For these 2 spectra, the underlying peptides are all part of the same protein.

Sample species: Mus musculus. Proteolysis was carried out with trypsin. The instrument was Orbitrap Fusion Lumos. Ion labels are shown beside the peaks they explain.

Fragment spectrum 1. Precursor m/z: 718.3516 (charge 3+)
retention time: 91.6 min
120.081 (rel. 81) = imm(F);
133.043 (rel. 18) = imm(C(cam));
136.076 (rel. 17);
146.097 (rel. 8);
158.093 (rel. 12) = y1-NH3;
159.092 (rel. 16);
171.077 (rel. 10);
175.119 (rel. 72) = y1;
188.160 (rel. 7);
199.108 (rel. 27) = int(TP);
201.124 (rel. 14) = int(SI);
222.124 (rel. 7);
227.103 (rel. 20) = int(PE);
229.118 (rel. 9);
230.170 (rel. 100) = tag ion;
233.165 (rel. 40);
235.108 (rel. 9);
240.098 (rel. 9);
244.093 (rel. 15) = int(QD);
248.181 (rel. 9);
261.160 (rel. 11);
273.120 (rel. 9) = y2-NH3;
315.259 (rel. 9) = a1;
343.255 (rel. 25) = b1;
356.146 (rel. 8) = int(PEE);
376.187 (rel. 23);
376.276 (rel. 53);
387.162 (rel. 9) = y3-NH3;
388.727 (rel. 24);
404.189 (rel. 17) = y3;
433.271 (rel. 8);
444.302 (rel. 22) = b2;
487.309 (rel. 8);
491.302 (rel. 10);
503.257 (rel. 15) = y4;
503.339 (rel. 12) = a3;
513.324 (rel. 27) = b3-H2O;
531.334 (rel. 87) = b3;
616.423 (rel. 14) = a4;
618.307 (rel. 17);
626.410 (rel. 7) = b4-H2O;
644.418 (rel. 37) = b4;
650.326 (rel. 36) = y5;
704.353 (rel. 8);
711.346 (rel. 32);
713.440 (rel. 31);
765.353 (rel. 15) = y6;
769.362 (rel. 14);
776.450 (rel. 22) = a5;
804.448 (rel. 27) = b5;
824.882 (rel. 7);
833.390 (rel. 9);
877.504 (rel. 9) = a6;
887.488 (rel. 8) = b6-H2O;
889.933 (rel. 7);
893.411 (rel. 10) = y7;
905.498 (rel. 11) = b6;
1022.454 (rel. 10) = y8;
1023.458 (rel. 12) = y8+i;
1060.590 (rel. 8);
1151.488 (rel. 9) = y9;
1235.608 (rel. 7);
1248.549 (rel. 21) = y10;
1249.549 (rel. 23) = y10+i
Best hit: (tmt)-LTSIC(cam)TPEEQDFVNDR
Reliability: high, 99%
Runners-up: none in contention

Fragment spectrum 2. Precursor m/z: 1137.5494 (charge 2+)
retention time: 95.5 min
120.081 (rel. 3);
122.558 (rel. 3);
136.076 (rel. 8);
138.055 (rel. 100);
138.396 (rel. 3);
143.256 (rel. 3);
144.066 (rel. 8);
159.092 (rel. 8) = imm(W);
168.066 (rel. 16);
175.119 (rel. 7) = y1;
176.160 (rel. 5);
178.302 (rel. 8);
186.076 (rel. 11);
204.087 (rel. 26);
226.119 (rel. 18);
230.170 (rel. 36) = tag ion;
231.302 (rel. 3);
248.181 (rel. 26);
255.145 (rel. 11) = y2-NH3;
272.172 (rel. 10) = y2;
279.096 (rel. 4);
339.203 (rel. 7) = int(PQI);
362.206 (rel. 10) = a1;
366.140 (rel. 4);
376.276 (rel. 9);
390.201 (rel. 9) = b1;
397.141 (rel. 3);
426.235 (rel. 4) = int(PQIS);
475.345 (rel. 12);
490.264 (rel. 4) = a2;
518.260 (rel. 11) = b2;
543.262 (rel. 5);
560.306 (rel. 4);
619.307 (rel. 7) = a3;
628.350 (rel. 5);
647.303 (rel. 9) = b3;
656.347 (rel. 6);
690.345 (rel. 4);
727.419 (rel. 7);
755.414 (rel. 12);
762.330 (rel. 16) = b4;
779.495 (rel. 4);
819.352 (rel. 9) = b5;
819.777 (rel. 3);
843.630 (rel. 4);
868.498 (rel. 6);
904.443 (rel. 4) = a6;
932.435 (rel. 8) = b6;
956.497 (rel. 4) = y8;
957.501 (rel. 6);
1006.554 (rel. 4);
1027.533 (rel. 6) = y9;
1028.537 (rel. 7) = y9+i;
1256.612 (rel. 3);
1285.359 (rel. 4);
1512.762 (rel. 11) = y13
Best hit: (tmt)-C(cam)QEN(deam)GLWEAPQISC(cam)VPR
Reliability: high, 99%
Runners-up: none in contention

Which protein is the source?
Brevican core protein (Bcan, Q61361).

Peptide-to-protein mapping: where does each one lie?
LTSICTPEEQDFVNDR (699-714), CQENGLWEAPQISCVPR (834-850).

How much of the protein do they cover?
A total of 33 of 883 residues (4%).